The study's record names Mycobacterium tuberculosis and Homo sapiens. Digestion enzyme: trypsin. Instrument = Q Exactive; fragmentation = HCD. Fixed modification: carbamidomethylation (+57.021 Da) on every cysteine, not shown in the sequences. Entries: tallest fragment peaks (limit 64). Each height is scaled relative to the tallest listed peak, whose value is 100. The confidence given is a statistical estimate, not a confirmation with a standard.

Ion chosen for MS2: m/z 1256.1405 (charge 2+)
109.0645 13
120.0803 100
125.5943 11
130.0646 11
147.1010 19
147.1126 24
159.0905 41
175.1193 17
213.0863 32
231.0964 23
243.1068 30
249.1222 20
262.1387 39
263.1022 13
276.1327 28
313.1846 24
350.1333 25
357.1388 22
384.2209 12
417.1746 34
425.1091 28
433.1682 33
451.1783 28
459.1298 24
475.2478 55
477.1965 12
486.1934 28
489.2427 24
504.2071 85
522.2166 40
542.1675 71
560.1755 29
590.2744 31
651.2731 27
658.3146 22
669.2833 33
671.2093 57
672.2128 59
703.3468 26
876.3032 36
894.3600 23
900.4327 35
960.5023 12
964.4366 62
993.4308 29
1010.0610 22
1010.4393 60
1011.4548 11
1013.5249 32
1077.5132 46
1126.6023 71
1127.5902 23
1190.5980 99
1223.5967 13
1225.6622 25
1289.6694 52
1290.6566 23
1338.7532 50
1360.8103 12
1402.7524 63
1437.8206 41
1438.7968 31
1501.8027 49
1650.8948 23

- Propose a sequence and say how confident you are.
  1. SDFTAFQNVVLVLLNM[Oxidation]LDNVDK - 0.99

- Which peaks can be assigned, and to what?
  147.11 (y1) | 262.14 (y2) | 475.25 (y4) | 590.27 (y5) | 964.44 (y8) | 1077.51 (y9) | 1190.60 (y10) | 1289.67 (y11) | 1402.75 (y12) | 1501.80 (y13) | 350.13 (b3) | 451.18 (b4) | 522.22 (b5) | 669.28 (b6) | 1010.44 (b9) | 900.43 (y8-CH4SO) | 1013.52 (y9-CH4SO) | 1126.60 (y10-CH4SO) | 1338.75 (y12-CH4SO) | 1437.82 (y13-CH4SO) | 433.17 (b4-H2O) | 504.21 (b5-H2O) | 651.27 (b6-H2O) | 894.36 (b8-NH3) | 993.43 (b9-NH3) | 243.11 (int. QN) | 249.12 (int. FT) | 263.10 (int. DF) | 276.13 (int. FQ) | 313.18 (int. NVV) | 489.24 (int. FQNV) | 120.08 (immonium F)

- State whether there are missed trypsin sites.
  None present.

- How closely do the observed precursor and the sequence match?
  Since the calculated m/z is 1256.1436, the error works out to -2.5 ppm.

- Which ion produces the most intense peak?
  It is immonium F at m/z 120.0803: the immonium ion of phenylalanine.

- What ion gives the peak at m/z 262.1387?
  m/z 262.1387 corresponds to y2, i.e. the last 2 residues (DK), charge 1+.